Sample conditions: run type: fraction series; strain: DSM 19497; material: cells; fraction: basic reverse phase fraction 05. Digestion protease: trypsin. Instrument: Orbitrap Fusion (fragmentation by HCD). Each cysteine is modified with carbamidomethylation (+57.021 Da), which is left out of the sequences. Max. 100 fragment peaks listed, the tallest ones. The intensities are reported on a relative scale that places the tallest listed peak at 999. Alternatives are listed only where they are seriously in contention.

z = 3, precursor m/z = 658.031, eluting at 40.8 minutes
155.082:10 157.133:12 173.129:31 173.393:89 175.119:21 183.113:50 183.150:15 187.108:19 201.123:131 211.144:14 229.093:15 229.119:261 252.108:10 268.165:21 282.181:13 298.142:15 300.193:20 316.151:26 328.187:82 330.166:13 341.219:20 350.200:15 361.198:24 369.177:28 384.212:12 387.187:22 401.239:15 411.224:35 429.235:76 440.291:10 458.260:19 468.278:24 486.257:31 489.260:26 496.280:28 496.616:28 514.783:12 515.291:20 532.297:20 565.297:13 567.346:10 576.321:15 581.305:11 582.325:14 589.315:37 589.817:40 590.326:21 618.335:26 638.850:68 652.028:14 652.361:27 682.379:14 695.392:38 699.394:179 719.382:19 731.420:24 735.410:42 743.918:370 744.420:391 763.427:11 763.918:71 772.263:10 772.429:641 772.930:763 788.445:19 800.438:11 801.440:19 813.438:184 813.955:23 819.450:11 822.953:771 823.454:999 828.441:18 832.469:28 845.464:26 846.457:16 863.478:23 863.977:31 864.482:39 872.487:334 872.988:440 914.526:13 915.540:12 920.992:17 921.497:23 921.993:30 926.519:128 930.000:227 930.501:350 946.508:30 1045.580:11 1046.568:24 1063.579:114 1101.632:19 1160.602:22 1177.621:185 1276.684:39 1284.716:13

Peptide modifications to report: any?
None.

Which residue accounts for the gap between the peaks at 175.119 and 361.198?
Spacing 186.079 -> tryptophan (W), residue mass 186.079.

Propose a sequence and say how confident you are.
- LDVTGPLVNHLNPLQWR [0.99]

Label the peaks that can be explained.
y(1) 175.119; y(2) 361.198; y(3) 489.260; y(5) 699.394; y(5) 2+ 350.200; y(6) 813.438; y(7) 926.519; y(8) 1063.579; y(8) 2+ 532.297; y(9) 1177.621; y(9) 2+ 589.315; y(10) 1276.684; y(10) 2+ 638.850; y(11) 2+ 695.392; y(12) 2+ 743.918; y(13) 2+ 772.429; y(14) 2+ 822.953; y(15) 2+ 872.487; y(16) 2+ 930.000; b(2) 229.119; b(3) 328.187; b(4) 429.235; b(5) 486.257; b(10) 1046.568; y(9)-NH3 1160.602; y(12)-NH3 2+ 735.410; y(13)-NH3 2+ 763.918; y(14)-H2O 2+ 813.955; y(15)-H2O 2+ 863.478; y(15)-NH3 2+ 863.977; y(16)-H2O 2+ 920.992; b(4)-H2O 411.224; b(6)-H2O 565.297; b(10)-H2O 2+ 514.783; a(2) 201.123; a(3) 300.193; a(4) 401.239; a(5) 458.260; precursor-H2O 3+ 652.028; precursor-NH3 3+ 652.361; int(GP) 155.082; int(PL-CO) 183.150; int(PL) 211.144; int(NH) 252.108; int(GPL) 268.165; int(DVT-H2O) 298.142; int(DVT) 316.151; y(9) 2+ 13C 589.817; y(12) 2+ 13C 744.420; y(13) 2+ 13C 772.930; y(14) 2+ 13C 823.454; y(15)-NH3 2+ 13C 864.482; y(15) 2+ 13C 872.988; y(16)-H2O 2+ 13C 921.497; y(16)-H2O 2+ 13C2 921.993; y(16) 2+ 13C 930.501

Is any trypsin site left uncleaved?
Missed cleavages: none.

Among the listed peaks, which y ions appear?
y1, y2, y3, y5, y6, y7, y8, y9, y10, y11, y12, y13, y14, y15 and y16.

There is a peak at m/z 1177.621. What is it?
m/z 1177.621 = y(9); the last 9 residues (NHLNPLQWR), charge 1+.